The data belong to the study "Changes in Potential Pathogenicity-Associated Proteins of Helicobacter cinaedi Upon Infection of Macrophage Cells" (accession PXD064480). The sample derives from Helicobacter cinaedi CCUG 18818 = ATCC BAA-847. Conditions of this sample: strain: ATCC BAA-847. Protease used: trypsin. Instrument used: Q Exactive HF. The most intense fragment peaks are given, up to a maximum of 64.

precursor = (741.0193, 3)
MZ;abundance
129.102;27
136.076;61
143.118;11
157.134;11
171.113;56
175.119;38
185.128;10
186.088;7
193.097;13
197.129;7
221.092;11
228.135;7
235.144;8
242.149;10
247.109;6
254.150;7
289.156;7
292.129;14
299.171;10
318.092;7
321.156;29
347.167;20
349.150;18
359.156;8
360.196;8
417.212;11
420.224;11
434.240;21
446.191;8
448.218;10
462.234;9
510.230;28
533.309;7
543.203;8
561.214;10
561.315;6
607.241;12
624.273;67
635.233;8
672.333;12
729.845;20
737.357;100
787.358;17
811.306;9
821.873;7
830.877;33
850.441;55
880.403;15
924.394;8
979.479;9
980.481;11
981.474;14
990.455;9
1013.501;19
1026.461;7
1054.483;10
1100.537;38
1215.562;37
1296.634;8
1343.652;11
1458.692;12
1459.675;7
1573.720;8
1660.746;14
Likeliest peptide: LGAGYVSN[Deamidated]DKDSYILNYGDR, probability 0.99
PTMs: deamidation on N8; Formula: C97H145N25O35; Cleavages seen: 18 of 19; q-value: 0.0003; Taxon: Helicobacter cinaedi; Neutral mass: 2220.036 Da
Labelled peaks:
immonium Y 136.076
a2 143.118
b2 171.113
y1 175.119
internal GAG 186.088
internal GY-CO 193.097
internal GY 221.092
internal LN 228.135
b3 242.149
y4-NH3++ 247.109
internal AGY 292.129
b4 299.171
internal SN[Deamidated]D 318.092
y3 347.167
internal GAGY 349.150
internal N[Deamidated]DK 359.156
y7-NH3++ 417.212
a5 434.240
internal SN[Deamidated]DK 446.191
internal LNYG 448.218
b5 462.234
y4 510.230
y5-NH3 607.241
y5 624.273
y11++ 672.333
y12++ 729.845
y6 737.357
y13++ 787.358
y14-H2O++ 821.873
y14++ 830.877
y7 850.441
y15++ 880.403
y17++ 990.455
y8 1013.501
y19++ 1054.483
y9 1100.537
y10 1215.562
y11 1343.652
y12 1458.692
y13 1573.720
y14 1660.746